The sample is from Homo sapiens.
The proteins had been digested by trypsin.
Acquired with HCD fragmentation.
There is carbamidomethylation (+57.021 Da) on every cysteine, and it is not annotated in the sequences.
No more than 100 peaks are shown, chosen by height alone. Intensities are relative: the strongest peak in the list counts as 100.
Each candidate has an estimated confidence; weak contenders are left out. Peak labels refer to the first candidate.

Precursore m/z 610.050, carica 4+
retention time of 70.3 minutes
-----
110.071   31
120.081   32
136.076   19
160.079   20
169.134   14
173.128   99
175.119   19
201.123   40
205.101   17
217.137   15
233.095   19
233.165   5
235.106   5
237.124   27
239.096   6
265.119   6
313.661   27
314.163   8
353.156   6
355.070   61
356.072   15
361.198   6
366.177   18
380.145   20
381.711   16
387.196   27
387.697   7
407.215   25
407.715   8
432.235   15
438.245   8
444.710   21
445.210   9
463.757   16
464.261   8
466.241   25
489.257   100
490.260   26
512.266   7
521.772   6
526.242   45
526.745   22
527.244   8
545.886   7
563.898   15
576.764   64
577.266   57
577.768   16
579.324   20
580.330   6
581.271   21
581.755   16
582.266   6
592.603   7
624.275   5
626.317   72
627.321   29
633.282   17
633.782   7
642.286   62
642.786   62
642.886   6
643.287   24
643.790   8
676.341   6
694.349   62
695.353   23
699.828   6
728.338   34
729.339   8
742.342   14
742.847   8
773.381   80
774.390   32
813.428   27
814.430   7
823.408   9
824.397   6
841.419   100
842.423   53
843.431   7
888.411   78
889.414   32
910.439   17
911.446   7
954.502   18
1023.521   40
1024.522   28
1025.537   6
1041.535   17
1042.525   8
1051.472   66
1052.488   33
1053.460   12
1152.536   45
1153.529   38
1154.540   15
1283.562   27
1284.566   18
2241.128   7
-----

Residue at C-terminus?
R (arginine).

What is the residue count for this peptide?
It has 20 residues.

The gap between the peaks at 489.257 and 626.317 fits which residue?
The gap comes to 137.060. The residue that fits is histidine (H), residue mass 137.059.

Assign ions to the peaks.
175.119 y1 +R, 361.198 y2 +W, 432.235 y3 +A, 489.257 y4 +G, 626.317 y5 +H, 313.661 y5^2+, 773.381 y6 +F, 387.196 y6^2+, 888.411 y7 +D, 444.710 y7^2+, 1051.472 y8 +Y, 526.242 y8^2+, 576.764 y9^2+ +T, 1283.562 y10 +M, 642.286 y10^2+, 742.342 y12^2+ +SI, 201.123 b2 +IS, 466.241 b4 +QH, 579.324 b5 +L, 694.349 b6 +D, 841.419 b7 +F, 954.502 b8 +I, 1041.535 b9 +S, 633.282 y10-H2O^2+, 676.341 b6-H2O, 823.408 b7-H2O, 824.397 b7-NH3, 1023.521 b9-H2O, 512.266 b9-H2O^2+, 173.128 a2, 438.245 a4, 813.428 a7, 205.101 int. MT-CO, 233.095 int. MT, 237.124 int. TY-CO, 265.119 int. TY, 353.156 int. SQH, 366.177 int. HLD, 380.145 int. TYD, 110.071 Imm-H, 120.081 Imm-F, 136.076 Imm-Y, 314.163 y5^2+ iso1, 387.697 y6^2+ iso1, 445.210 y7^2+ iso1, 490.260 y4 iso1, 526.745 y8^2+ iso1, 527.244 y8^2+ iso2, 577.266 y9^2+ iso1, 577.768 y9^2+ iso2, 580.330 b5 iso1, 627.321 y5 iso1, 633.782 y10-H2O^2+ iso1, 642.786 y10^2+ iso1, 643.287 y10^2+ iso2, 643.790 y10^2+ iso3, 695.353 b6 iso1, 742.847 y12^2+ iso1, 774.390 y6 iso1, 814.430 a7 iso1, 842.423 b7 iso1, 843.431 b7 iso2, 889.414 y7 iso1, 1024.522 b9-H2O iso1, 1284.566 y10 iso1

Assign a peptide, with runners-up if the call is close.
ISQHLDFISIMTYDFHGAWR - 99%

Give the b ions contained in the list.
b2, b4, b5, b6, b7, b8 and b9.

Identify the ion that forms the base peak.
m/z 841.419, ion b7, the first 7 residues (ISQHLDF), charge 1+.